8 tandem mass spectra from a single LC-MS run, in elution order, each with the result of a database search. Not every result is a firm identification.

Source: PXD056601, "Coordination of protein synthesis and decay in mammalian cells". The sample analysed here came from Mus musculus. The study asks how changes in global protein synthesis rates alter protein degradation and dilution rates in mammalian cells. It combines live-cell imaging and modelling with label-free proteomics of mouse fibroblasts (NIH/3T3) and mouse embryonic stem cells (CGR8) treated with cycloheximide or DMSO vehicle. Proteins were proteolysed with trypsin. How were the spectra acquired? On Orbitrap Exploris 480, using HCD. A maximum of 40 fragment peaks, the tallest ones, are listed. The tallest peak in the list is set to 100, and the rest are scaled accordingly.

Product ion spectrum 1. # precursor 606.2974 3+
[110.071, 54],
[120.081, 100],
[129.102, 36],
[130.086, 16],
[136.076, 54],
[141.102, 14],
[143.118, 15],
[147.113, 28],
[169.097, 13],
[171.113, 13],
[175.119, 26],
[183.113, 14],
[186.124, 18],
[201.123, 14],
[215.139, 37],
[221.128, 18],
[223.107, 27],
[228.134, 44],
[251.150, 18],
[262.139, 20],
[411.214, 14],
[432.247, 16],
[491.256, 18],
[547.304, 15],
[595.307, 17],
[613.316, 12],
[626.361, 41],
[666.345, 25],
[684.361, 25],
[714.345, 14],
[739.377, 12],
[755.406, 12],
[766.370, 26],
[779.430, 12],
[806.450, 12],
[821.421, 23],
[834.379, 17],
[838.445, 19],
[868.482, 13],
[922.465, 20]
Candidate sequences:
1. ELFSDGFSIHHAGMLR 90%
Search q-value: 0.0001 | Source protein: Activating signal cointegrator 1 complex subunit 3 (Ascc3, E9PZJ8) | Protein's organism: Mus musculus
Assigned peaks:
[110.071, 54] = H immonium,
[120.081, 100] = F immonium,
[129.102, 36] = n/a,
[130.086, 16] = n/a,
[136.076, 54] = n/a,
[141.102, 14] = n/a,
[143.118, 15] = n/a,
[147.113, 28] = n/a,
[169.097, 13] = n/a,
[171.113, 13] = n/a,
[175.119, 26] = y1,
[183.113, 14] = n/a,
[186.124, 18] = n/a,
[201.123, 14] = n/a,
[215.139, 37] = a2,
[221.128, 18] = n/a,
[223.107, 27] = n/a,
[228.134, 44] = n/a,
[251.150, 18] = n/a,
[262.139, 20] = n/a,
[411.214, 14] = y7 2+,
[432.247, 16] = n/a,
[491.256, 18] = n/a,
[547.304, 15] = y5,
[595.307, 17] = n/a,
[613.316, 12] = y11 2+,
[626.361, 41] = n/a,
[666.345, 25] = n/a,
[684.361, 25] = y6,
[714.345, 14] = y13 2+,
[739.377, 12] = n/a,
[755.406, 12] = n/a,
[766.370, 26] = n/a,
[779.430, 12] = n/a,
[806.450, 12] = n/a,
[821.421, 23] = y7,
[834.379, 17] = n/a,
[838.445, 19] = n/a,
[868.482, 13] = n/a,
[922.465, 20] = n/a

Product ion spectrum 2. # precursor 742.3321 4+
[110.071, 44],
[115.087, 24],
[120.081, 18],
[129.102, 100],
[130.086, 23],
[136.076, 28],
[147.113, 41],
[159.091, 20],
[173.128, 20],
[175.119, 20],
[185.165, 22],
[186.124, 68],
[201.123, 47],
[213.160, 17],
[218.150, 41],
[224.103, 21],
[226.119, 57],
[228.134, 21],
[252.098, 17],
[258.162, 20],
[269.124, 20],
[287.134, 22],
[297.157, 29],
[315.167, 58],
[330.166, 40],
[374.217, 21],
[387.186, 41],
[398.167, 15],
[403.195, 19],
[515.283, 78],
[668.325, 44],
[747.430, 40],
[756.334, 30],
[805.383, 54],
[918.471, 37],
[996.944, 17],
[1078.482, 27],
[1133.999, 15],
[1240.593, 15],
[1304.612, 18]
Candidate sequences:
1. DGPQWVQYGGHC[+57.0215]YASDQVLHSFSEAK 90%
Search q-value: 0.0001 | Source protein: Lymphocyte antigen 75 (Ly75, Q60767) | Protein's organism: Mus musculus
Assigned peaks:
[110.071, 44] = H immonium,
[115.087, 24] = n/a,
[120.081, 18] = F immonium,
[129.102, 100] = y1-H2O,
[130.086, 23] = y1-NH3,
[136.076, 28] = Y immonium,
[147.113, 41] = y1,
[159.091, 20] = W immonium,
[173.128, 20] = n/a,
[175.119, 20] = n/a,
[185.165, 22] = int. VL-CO,
[186.124, 68] = n/a,
[201.123, 47] = y2-NH3,
[213.160, 17] = int. VL,
[218.150, 41] = y2,
[224.103, 21] = n/a,
[226.119, 57] = int. PQ,
[228.134, 21] = int. VQ,
[252.098, 17] = b3-H2O,
[258.162, 20] = n/a,
[269.124, 20] = n/a,
[287.134, 22] = n/a,
[297.157, 29] = n/a,
[315.167, 58] = n/a,
[330.166, 40] = y3-NH3,
[374.217, 21] = n/a,
[387.186, 41] = n/a,
[398.167, 15] = b4,
[403.195, 19] = y7 2+,
[515.283, 78] = n/a,
[668.325, 44] = y6,
[747.430, 40] = n/a,
[756.334, 30] = n/a,
[805.383, 54] = y7,
[918.471, 37] = y8,
[996.944, 17] = y18 2+,
[1078.482, 27] = y19 2+,
[1133.999, 15] = y20-NH3 2+,
[1240.593, 15] = n/a,
[1304.612, 18] = n/a

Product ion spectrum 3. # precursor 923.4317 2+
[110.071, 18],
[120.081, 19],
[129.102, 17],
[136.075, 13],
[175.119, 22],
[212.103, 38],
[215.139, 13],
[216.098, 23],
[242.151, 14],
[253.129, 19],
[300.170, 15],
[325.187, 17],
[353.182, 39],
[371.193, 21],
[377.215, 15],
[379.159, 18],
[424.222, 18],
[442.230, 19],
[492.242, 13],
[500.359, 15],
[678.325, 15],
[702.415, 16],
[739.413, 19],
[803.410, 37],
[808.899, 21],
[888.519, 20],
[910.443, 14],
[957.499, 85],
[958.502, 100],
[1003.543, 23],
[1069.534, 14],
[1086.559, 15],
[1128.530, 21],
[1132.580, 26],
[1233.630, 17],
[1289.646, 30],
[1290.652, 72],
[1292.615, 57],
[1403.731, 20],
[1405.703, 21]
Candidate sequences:
1. NDPNLC[+57.0215]EDSVSDLVLR 99%
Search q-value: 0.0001 | Source protein: Kinetochore-associated protein 1 (Kntc1, Q8C3Y4) | Protein's organism: Mus musculus
Assigned peaks:
[110.071, 18] = n/a,
[120.081, 19] = n/a,
[129.102, 17] = n/a,
[136.075, 13] = n/a,
[175.119, 22] = y1,
[212.103, 38] = n/a,
[215.139, 13] = n/a,
[216.098, 23] = n/a,
[242.151, 14] = n/a,
[253.129, 19] = n/a,
[300.170, 15] = n/a,
[325.187, 17] = int. PNL,
[353.182, 39] = n/a,
[371.193, 21] = n/a,
[377.215, 15] = n/a,
[379.159, 18] = n/a,
[424.222, 18] = n/a,
[442.230, 19] = n/a,
[492.242, 13] = n/a,
[500.359, 15] = y4,
[678.325, 15] = n/a,
[702.415, 16] = y6,
[739.413, 19] = n/a,
[803.410, 37] = n/a,
[808.899, 21] = y14 2+,
[888.519, 20] = y8,
[910.443, 14] = n/a,
[957.499, 85] = n/a,
[958.502, 100] = n/a,
[1003.543, 23] = y9,
[1069.534, 14] = n/a,
[1086.559, 15] = n/a,
[1128.530, 21] = n/a,
[1132.580, 26] = y10,
[1233.630, 17] = n/a,
[1289.646, 30] = n/a,
[1290.652, 72] = n/a,
[1292.615, 57] = y11,
[1403.731, 20] = n/a,
[1405.703, 21] = y12

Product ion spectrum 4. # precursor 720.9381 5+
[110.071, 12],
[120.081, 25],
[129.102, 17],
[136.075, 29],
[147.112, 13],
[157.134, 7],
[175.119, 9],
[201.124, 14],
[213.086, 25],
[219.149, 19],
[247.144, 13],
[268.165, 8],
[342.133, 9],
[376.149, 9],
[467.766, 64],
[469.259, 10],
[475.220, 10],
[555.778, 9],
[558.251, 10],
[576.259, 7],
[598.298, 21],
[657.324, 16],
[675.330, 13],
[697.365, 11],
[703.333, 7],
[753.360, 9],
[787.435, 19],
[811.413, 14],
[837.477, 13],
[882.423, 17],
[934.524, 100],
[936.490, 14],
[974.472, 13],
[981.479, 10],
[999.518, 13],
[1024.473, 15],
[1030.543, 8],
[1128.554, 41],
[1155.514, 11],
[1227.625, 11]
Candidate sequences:
1. ESVLQFHPQANIEAHHDSIM[+15.9949]NPDYNVEFFR 60%
Assigned peaks:
[110.071, 12] = H immonium,
[120.081, 25] = F immonium,
[129.102, 17] = n/a,
[136.075, 29] = Y immonium,
[147.112, 13] = n/a,
[157.134, 7] = n/a,
[175.119, 9] = y1,
[201.124, 14] = n/a,
[213.086, 25] = n/a,
[219.149, 19] = n/a,
[247.144, 13] = n/a,
[268.165, 8] = n/a,
[342.133, 9] = n/a,
[376.149, 9] = int. PDY,
[467.766, 64] = n/a,
[469.259, 10] = y3,
[475.220, 10] = n/a,
[555.778, 9] = n/a,
[558.251, 10] = n/a,
[576.259, 7] = n/a,
[598.298, 21] = y4,
[657.324, 16] = n/a,
[675.330, 13] = n/a,
[697.365, 11] = y5,
[703.333, 7] = n/a,
[753.360, 9] = n/a,
[787.435, 19] = n/a,
[811.413, 14] = y6,
[837.477, 13] = n/a,
[882.423, 17] = n/a,
[934.524, 100] = n/a,
[936.490, 14] = n/a,
[974.472, 13] = y7,
[981.479, 10] = n/a,
[999.518, 13] = n/a,
[1024.473, 15] = n/a,
[1030.543, 8] = n/a,
[1128.554, 41] = n/a,
[1155.514, 11] = n/a,
[1227.625, 11] = n/a

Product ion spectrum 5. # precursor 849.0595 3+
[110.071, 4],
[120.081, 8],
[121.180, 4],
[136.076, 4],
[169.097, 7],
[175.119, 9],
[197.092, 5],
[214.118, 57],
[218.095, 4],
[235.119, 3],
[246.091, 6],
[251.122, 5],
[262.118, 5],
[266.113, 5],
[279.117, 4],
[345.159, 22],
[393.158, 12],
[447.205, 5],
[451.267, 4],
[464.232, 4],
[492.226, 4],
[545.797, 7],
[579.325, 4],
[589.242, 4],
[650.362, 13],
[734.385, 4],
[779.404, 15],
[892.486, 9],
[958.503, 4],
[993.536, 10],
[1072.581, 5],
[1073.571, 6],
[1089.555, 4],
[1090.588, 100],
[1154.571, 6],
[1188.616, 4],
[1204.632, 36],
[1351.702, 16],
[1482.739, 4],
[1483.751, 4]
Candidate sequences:
1. TASQPC[+57.0215]HPEMC[+57.0215]LSALQGLSQAMK 60%
Assigned peaks:
[110.071, 4] = H immonium,
[120.081, 8] = n/a,
[121.180, 4] = n/a,
[136.076, 4] = n/a,
[169.097, 7] = n/a,
[175.119, 9] = n/a,
[197.092, 5] = n/a,
[214.118, 57] = n/a,
[218.095, 4] = n/a,
[235.119, 3] = n/a,
[246.091, 6] = n/a,
[251.122, 5] = n/a,
[262.118, 5] = n/a,
[266.113, 5] = n/a,
[279.117, 4] = n/a,
[345.159, 22] = n/a,
[393.158, 12] = n/a,
[447.205, 5] = n/a,
[451.267, 4] = n/a,
[464.232, 4] = n/a,
[492.226, 4] = n/a,
[545.797, 7] = n/a,
[579.325, 4] = n/a,
[589.242, 4] = n/a,
[650.362, 13] = n/a,
[734.385, 4] = y7,
[779.404, 15] = n/a,
[892.486, 9] = n/a,
[958.503, 4] = y9-NH3,
[993.536, 10] = n/a,
[1072.581, 5] = n/a,
[1073.571, 6] = n/a,
[1089.555, 4] = n/a,
[1090.588, 100] = n/a,
[1154.571, 6] = n/a,
[1188.616, 4] = n/a,
[1204.632, 36] = n/a,
[1351.702, 16] = n/a,
[1482.739, 4] = n/a,
[1483.751, 4] = n/a
Probably co-isolated: VNMFNPTLEAQYIR/2 at m/z 848.43, with 175.119: y1, 214.118: b2, 345.159: b3, 451.267: y3, 492.226: b4, 579.325: y4, 650.362: y5, 779.404: y6, 892.486: y7, 993.536: y8, 1090.588: y9, 1204.632: y10, 1351.702: y11, 1482.739: y12

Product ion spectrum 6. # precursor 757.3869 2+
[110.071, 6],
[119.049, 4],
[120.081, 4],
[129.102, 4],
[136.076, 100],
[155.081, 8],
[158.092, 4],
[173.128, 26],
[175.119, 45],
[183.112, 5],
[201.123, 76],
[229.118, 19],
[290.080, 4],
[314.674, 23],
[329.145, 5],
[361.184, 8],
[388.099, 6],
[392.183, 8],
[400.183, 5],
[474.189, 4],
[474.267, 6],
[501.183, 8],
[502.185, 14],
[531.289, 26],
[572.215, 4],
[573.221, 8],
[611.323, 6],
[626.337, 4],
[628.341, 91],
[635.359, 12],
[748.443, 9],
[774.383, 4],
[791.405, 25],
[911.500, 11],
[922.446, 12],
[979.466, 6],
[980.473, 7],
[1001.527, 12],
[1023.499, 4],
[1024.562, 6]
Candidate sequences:
1. SLEC[+57.0215]LYLGGNFIK 90%
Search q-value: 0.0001 | Source protein: Leucine-rich repeat-containing protein 58 (Lrrc58, Q3UGP9) | Protein's organism: Mus musculus
Assigned peaks:
[110.071, 6] = n/a,
[119.049, 4] = n/a,
[120.081, 4] = F immonium,
[129.102, 4] = y1-H2O,
[136.076, 100] = Y immonium,
[155.081, 8] = n/a,
[158.092, 4] = n/a,
[173.128, 26] = a2,
[175.119, 45] = n/a,
[183.112, 5] = b2-H2O,
[201.123, 76] = b2,
[229.118, 19] = n/a,
[290.080, 4] = n/a,
[314.674, 23] = n/a,
[329.145, 5] = n/a,
[361.184, 8] = n/a,
[388.099, 6] = n/a,
[392.183, 8] = n/a,
[400.183, 5] = n/a,
[474.189, 4] = n/a,
[474.267, 6] = n/a,
[501.183, 8] = n/a,
[502.185, 14] = n/a,
[531.289, 26] = n/a,
[572.215, 4] = n/a,
[573.221, 8] = n/a,
[611.323, 6] = n/a,
[626.337, 4] = n/a,
[628.341, 91] = n/a,
[635.359, 12] = y6,
[748.443, 9] = y7,
[774.383, 4] = n/a,
[791.405, 25] = n/a,
[911.500, 11] = y8,
[922.446, 12] = n/a,
[979.466, 6] = n/a,
[980.473, 7] = n/a,
[1001.527, 12] = n/a,
[1023.499, 4] = n/a,
[1024.562, 6] = n/a

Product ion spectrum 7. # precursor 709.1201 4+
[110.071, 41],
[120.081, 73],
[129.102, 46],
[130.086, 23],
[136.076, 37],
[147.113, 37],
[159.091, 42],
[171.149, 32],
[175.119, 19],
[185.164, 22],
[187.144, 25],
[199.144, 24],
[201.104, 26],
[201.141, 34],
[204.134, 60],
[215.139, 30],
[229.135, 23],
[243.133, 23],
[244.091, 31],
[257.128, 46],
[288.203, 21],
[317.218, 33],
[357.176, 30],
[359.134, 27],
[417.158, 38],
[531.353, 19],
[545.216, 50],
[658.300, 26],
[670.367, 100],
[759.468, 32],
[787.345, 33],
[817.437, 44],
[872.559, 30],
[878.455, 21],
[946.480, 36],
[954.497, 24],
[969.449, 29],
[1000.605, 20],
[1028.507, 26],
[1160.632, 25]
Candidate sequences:
1. QDIITLQDPTNLDKFNVSNFFHVK 60%
Assigned peaks:
[110.071, 41] = H immonium,
[120.081, 73] = F immonium,
[129.102, 46] = y1-H2O,
[130.086, 23] = y1-NH3,
[136.076, 37] = n/a,
[147.113, 37] = y1,
[159.091, 42] = n/a,
[171.149, 32] = n/a,
[175.119, 19] = n/a,
[185.164, 22] = n/a,
[187.144, 25] = n/a,
[199.144, 24] = n/a,
[201.104, 26] = n/a,
[201.141, 34] = n/a,
[204.134, 60] = n/a,
[215.139, 30] = n/a,
[229.135, 23] = n/a,
[243.133, 23] = n/a,
[244.091, 31] = b2,
[257.128, 46] = n/a,
[288.203, 21] = n/a,
[317.218, 33] = n/a,
[357.176, 30] = b3,
[359.134, 27] = n/a,
[417.158, 38] = n/a,
[531.353, 19] = n/a,
[545.216, 50] = n/a,
[658.300, 26] = n/a,
[670.367, 100] = n/a,
[759.468, 32] = n/a,
[787.345, 33] = n/a,
[817.437, 44] = n/a,
[872.559, 30] = n/a,
[878.455, 21] = y7,
[946.480, 36] = n/a,
[954.497, 24] = n/a,
[969.449, 29] = n/a,
[1000.605, 20] = n/a,
[1028.507, 26] = n/a,
[1160.632, 25] = n/a
Probably co-isolated: WGDIEFPPPFGR/2 at m/z 709.35, with 175.119: y1, 359.134: b3, 670.367: y6, 817.437: y7, 946.480: y8

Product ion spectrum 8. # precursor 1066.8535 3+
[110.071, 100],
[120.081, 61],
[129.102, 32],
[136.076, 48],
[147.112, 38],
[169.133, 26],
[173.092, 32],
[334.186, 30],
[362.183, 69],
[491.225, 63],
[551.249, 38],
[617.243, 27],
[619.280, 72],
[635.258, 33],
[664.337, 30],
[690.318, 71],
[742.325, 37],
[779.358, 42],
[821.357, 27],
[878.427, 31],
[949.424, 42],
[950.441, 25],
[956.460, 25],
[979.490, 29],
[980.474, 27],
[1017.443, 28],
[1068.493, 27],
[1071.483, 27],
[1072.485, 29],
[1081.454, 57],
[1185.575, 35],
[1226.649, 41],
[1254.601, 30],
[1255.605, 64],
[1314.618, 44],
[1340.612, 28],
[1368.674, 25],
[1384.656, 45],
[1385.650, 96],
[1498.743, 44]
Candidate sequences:
1. [-17.0265]-QLHEQAMQFGQLLTHLDTTQQMMASSLK 90%
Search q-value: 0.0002 | Source protein: Dynactin subunit 2 (Dctn2, Q99KJ8) | Protein's organism: Mus musculus
Assigned peaks:
[110.071, 100] = H immonium,
[120.081, 61] = F immonium,
[129.102, 32] = y1-H2O,
[136.076, 48] = n/a,
[147.112, 38] = y1,
[169.133, 26] = n/a,
[173.092, 32] = n/a,
[334.186, 30] = a3,
[362.183, 69] = b3,
[491.225, 63] = b4,
[551.249, 38] = n/a,
[617.243, 27] = n/a,
[619.280, 72] = b5,
[635.258, 33] = n/a,
[664.337, 30] = n/a,
[690.318, 71] = b6,
[742.325, 37] = n/a,
[779.358, 42] = n/a,
[821.357, 27] = b7,
[878.427, 31] = n/a,
[949.424, 42] = b8,
[950.441, 25] = n/a,
[956.460, 25] = n/a,
[979.490, 29] = n/a,
[980.474, 27] = n/a,
[1017.443, 28] = n/a,
[1068.493, 27] = n/a,
[1071.483, 27] = n/a,
[1072.485, 29] = n/a,
[1081.454, 57] = n/a,
[1185.575, 35] = n/a,
[1226.649, 41] = n/a,
[1254.601, 30] = n/a,
[1255.605, 64] = n/a,
[1314.618, 44] = n/a,
[1340.612, 28] = y12,
[1368.674, 25] = n/a,
[1384.656, 45] = n/a,
[1385.650, 96] = n/a,
[1498.743, 44] = n/a